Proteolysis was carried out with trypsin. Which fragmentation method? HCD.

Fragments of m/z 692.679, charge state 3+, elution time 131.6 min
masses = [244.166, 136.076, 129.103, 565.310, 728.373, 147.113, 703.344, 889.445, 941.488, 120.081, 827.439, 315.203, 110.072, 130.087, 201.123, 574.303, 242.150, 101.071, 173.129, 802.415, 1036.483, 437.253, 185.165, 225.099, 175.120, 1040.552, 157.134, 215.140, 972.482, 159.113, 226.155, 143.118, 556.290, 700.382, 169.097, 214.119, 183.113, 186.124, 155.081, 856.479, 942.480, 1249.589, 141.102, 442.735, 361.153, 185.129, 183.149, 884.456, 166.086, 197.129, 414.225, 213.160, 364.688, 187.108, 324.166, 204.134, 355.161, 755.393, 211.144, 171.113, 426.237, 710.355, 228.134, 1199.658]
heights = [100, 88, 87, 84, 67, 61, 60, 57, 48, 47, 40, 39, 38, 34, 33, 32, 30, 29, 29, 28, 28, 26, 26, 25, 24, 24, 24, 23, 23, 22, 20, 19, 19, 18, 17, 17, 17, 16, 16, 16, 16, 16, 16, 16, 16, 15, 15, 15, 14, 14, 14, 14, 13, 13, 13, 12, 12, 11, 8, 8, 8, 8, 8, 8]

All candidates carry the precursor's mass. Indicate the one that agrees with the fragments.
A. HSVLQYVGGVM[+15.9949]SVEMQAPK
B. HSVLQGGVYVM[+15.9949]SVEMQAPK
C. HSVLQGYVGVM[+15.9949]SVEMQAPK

It's A: HSVLQYVGGVM[+15.9949]SVEMQAPK. b and y ion matches: 21 for A, 14 for B and 16 for C.

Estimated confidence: near certain
Peaks accounted for: 101.071 = immonium Q; 110.072 = immonium H; 129.103 = y1-H2O+; 130.087 = y1-NH3+; 136.076 = immonium Y; 141.102 = internal-AP-CO; 147.113 = y1+; 159.113 = internal-SV-CO; 169.097 = internal-AP; 185.165 = internal-VL-CO; 187.108 = internal-SV; 213.160 = internal-VL; 214.119 = internal-VGG; 225.099 = b2+; 226.155 = y2-H2O+; 242.150 = internal-LQ; 244.166 = y2+; 315.203 = y3+; 324.166 = b3+; 361.153 = internal-GGVM[+15.9949]; 364.688 = b6++; 414.225 = b7++; 426.237 = y4-NH3+; 437.253 = b4+; 442.735 = b8++; 565.310 = b5+; 574.303 = y5+; 700.382 = a6+; 703.344 = y6+; 710.355 = b6-H2O+; 728.373 = b6+; 802.415 = y7+; 827.439 = b7+; 884.456 = b8+; 889.445 = y8+; 941.488 = b9+; 972.482 = y9-CH4SO+; 1036.483 = y9+; 1040.552 = b10+; 1249.589 = y12+